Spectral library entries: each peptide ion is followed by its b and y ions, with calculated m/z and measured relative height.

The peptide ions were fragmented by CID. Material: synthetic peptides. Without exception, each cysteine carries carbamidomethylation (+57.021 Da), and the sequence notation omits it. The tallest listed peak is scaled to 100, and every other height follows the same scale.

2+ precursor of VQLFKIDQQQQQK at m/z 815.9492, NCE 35
275.171: 4 <y2>
341.218: 29 <b3>
403.230: 5 <y3>
486.779: 2 <b8²⁺>
488.287: 17 <b4>
508.262: 1 <y8²⁺>
531.289: 10 <y4>
572.309: 15 <y9²⁺>
614.838: 2 <b10²⁺>
616.382: 9 <b5>
645.844: 38 <y10²⁺>
659.347: 13 <y5>
678.867: 7 <b11²⁺>
702.386: 75 <y11²⁺>
729.466: 45 <b6>
742.896: 15 <b12²⁺>
766.415: 9 <y12²⁺>
787.406: 67 <y6>
844.493: 60 <b7>
902.433: 100 <y7>
972.551: 17 <b8>
1015.517: 100 <y8>
1100.610: 16 <b9>
1143.612: 57 <y9>
1228.668: 22 <b10>
1290.680: 34 <y10>
1356.727: 19 <b11>
1403.764: 21 <y11>
1484.786: 6 <b12>

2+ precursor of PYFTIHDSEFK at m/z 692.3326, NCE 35
261.123: 33 <b2>
294.181: 45 <y2>
313.145: 4 <y5²⁺>
380.195: 4 <b6²⁺>
381.674: 16 <y6²⁺>
408.192: 35 <b3>
423.224: 20 <y3>
437.708: 10 <b7²⁺>
438.217: 12 <y7²⁺>
481.224: 14 <b8²⁺>
488.740: 22 <y8²⁺>
509.239: 37 <b4>
510.256: 47 <y4>
545.746: 41 <b9²⁺>
562.275: 80 <y9²⁺>
619.280: 37 <b10²⁺>
622.324: 31 <b5>
625.283: 69 <y5>
643.806: 71 <y10²⁺>
759.382: 45 <b6>
762.342: 100 <y6>
874.409: 51 <b7>
875.426: 61 <y7>
961.441: 6 <b8>
976.473: 69 <y8>
1090.484: 57 <b9>
1123.542: 100 <y9>
1237.552: 39 <b10>
1286.605: 8 <y10>

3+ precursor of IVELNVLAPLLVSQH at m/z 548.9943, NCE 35
213.160: 6 <b2>
284.135: 3 <y2>
292.164: 3 <y5²⁺>
342.202: 2 <b3>
371.167: 25 <y3>
397.232: 100 <y7²⁺>
432.751: 17 <y8²⁺>
455.286: 3 <b4>
470.236: 43 <y4>
489.293: 5 <y9²⁺>
538.827: 3 <y10²⁺>
569.329: 6 <b5>
583.320: 21 <y5>
595.848: 1 <y11²⁺>
652.390: 4 <y12²⁺>
668.398: 23 <b6>
696.404: 5 <y6>
716.912: 29 <y13²⁺>
766.446: 2 <y14²⁺>
781.482: 17 <b7>
793.457: 54 <y7>
852.519: 37 <b8>
864.494: 12 <y8>
949.572: 2 <b9>
977.578: 2 <y9>
1062.656: 11 <b10>
1175.740: 3 <b11>

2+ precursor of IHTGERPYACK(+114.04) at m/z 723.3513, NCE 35
251.150: 31 <b2>
261.156: 11 <y1>
352.198: 2 <b3>
421.186: 13 <y2>
477.743: 4 <b8²⁺>
492.223: 15 <y3>
538.262: 9 <b5>
598.280: 7 <y9²⁺>
666.809: 77 <y10²⁺>
694.363: 41 <b6>
752.340: 17 <y5>
908.441: 15 <y6>
954.479: 14 <b8>
1025.516: 26 <b9>
1037.483: 7 <y7>
1094.505: 42 <y8>
1185.547: 5 <b10>
1195.552: 100 <y9>